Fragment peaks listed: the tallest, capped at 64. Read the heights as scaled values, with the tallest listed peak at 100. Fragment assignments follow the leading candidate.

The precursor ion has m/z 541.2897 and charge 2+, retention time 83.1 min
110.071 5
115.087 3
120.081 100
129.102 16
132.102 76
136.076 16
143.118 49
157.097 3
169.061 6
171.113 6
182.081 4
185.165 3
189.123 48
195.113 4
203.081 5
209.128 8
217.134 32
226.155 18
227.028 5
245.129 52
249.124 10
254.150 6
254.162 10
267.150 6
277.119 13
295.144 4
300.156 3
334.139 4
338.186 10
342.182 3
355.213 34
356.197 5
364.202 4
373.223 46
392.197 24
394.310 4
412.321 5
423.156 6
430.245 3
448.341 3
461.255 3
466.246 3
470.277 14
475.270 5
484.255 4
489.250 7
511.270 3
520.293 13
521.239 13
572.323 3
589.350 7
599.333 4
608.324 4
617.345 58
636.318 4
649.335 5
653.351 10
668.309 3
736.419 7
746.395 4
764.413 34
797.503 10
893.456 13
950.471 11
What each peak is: 132.10 = y1 +L, 189.12 = y2 +G, 226.16 = b2 +KP, 373.22 = b3 +F, 470.28 = b4 +P, 617.35 = b5 +F, 764.41 = b6 +F, 893.46 = b7 +E, 950.47 = b8 +G, 171.11 = y2-H2O, 300.16 = y3-H2O, 209.13 = b2-NH3, 355.21 = b3-H2O, 356.20 = b3-NH3, 599.33 = b5-H2O, 589.35 = a5, 736.42 = a6, 217.13 = int(PF-CO), 245.13 = int(PF), 249.12 = int(FE-CO), 267.15 = int(FF-CO), 277.12 = int(FE), 295.14 = int(FF), 334.14 = int(FEG), 342.18 = int(PFP), 392.20 = int(FPF), 489.25 = int(PFPF), 521.24 = int(PFFE), 636.32 = int(PFPFF), 120.08 = Imm-F
Top candidate: KPFPFFEGL
Posterior probability: 99%
Modified residues: none | Calculated monoisotopic mass: 1080.5644 Da | Mass error: +0.4 ppm | Share of listed intensity explained: 74% | Backbone bonds with an ion: 7 of 8 | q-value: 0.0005

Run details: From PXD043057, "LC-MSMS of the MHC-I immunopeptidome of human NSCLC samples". Sample species: Homo sapiens. Sample details: material: lung tumor tissue; clinical group: non-small cell lung carcinoma; extract: MHC class I immunoprecipitation (W6/32), eluted peptides. Protease treatment was omitted before the peptides were measured. Analysis was carried out on orbitrap.